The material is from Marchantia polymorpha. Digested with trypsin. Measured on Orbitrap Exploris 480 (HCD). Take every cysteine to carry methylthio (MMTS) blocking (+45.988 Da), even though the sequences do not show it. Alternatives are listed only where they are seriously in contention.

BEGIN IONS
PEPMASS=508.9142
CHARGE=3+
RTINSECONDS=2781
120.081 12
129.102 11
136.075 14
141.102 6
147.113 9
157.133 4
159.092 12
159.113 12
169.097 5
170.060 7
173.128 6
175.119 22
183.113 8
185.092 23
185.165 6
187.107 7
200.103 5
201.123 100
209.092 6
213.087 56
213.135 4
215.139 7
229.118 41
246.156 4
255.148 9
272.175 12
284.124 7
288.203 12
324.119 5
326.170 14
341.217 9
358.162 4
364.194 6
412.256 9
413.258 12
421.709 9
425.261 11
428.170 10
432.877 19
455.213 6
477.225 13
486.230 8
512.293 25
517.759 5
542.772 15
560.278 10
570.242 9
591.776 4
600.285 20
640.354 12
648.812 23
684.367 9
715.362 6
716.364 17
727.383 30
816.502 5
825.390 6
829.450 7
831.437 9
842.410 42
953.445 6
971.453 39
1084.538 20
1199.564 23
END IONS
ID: VEPDLEDSQSHLR [99%]
PTMs: none
Theoretical neutral mass: 1523.7216 Da
Share of listed intensity explained: 69%
Backbone bonds with an ion: 11 of 12
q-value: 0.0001
Measured neutral mass: 1523.721 Da
Residues whose order the peaks leave open: V1-E2
Explained peaks:
175.119  y1
185.092  int. PD-28
201.123  a2
213.087  int. PD
213.135  y3^2
229.118  b2
288.203  y2
326.170  b3
358.162  int. DLE
364.194  y6^2
421.709  y7^2
425.261  y3
432.877  y11^3
455.213  int. EPDL
477.225  y8-18^2
486.230  y8^2
512.293  y4
542.772  y9^2
570.242  int. PDLED
591.776  y10-17^2
600.285  y10^2
640.354  y5
648.812  y11^2
727.383  y6
825.390  y7-17
842.410  y7
953.445  y8-18
971.453  y8
1084.538  y9
1199.564  y10